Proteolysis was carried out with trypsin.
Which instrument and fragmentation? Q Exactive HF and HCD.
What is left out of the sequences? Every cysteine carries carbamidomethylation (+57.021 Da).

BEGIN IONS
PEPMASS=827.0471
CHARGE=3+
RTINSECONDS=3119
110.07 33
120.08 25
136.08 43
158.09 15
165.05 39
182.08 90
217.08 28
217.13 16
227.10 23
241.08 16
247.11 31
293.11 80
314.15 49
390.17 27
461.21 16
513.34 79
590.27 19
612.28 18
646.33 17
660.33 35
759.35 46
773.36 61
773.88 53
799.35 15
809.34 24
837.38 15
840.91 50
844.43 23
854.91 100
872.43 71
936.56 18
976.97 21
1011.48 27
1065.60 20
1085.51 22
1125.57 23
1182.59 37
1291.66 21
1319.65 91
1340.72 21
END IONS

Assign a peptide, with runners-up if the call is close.
  RYYEFLPGVGHPEYPFSEEY: secure, 99%

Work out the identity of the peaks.
y1 182.08
b4 612.28
b5 759.35
b6 872.43
b9 1125.57
b10 1182.59
b11 1319.65
b11^2 660.33
b14^2 854.91
b16^2 976.97
y2-H2O 293.11
b17-H2O^2 1011.48
a6 844.43
a11 1291.66
int SE 217.08
int PE 227.10
int PEY 390.17
Imm-H 110.07
Imm-F 120.08
Imm-Y 136.08
Likely co-fragmented peptide: NAQFQEYFIPVAVK, charge 2, m/z 827.44; its peaks: b3 314.15, y5 513.34, y9 1065.60, y11 1340.72